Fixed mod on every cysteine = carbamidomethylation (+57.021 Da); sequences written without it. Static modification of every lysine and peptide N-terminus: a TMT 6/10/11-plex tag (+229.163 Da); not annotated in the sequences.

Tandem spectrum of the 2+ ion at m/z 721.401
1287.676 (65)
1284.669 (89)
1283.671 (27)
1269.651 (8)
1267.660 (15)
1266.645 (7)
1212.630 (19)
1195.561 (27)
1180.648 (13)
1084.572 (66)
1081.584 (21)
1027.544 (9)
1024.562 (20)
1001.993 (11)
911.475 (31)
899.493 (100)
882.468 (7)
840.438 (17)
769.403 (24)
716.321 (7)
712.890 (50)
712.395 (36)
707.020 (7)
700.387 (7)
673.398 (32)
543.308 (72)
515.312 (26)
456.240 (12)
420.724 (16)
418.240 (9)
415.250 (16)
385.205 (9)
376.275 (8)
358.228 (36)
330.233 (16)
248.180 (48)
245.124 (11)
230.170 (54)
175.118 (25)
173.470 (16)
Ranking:
1. QGQPEAALGVSR: 99%
Calculated monoisotopic mass: 1440.7888 Da | Matched intensity: 64% | Bond coverage: 10 of 11 | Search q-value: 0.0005 | Protein match: Chitin synthase-like protein (CTHT_0049020, G0SB61) | Organism: Chaetomium thermophilum | Measured neutral mass: 1440.787 Da
Fragment ions:
175.118,y1
230.170,intact tag
245.124,y2-NH3
330.233,a1
358.228,b1
385.205,int. EAAL
415.250,b2
418.240,y4
515.312,a3
543.308,b3
673.398,y7
712.395,precursor-H2O++
712.890,precursor-NH3++
769.403,b5
840.438,b6
882.468,y9-NH3
899.493,y9
911.475,b7
1024.562,b8
1027.544,y10
1081.584,b9
1084.572,y11
1180.648,b10

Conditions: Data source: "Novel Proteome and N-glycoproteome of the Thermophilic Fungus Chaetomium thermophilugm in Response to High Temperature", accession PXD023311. The sample comes from Thermochaetoides thermophila. The proteins underwent trypsin digestion. These are HCD spectra acquired on Q Exactive Plus.